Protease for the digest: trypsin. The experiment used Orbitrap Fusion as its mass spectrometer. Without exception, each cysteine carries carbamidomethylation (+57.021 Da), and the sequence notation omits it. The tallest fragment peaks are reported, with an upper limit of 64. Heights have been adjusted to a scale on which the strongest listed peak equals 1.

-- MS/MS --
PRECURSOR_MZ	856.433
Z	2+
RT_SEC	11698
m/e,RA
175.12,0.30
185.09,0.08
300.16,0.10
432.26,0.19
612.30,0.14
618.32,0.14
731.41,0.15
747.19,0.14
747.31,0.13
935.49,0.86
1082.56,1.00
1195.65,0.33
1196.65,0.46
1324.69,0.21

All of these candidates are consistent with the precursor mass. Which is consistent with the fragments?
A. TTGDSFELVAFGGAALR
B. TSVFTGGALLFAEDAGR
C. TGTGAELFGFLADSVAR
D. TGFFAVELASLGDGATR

(C)
Ion types: b and y; matched: 1 for A, 1 for B, 8 for C and 1 for D.

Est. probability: 0.99
Labelled peaks:
ion	m/z
y1	175.12
y4	432.26
y6	618.32
y7	731.41
y9	935.49
y10	1082.56
y11	1195.65
y12	1324.69
b7-H2O	612.30
internal LAD	300.16
y11 isotope	1196.65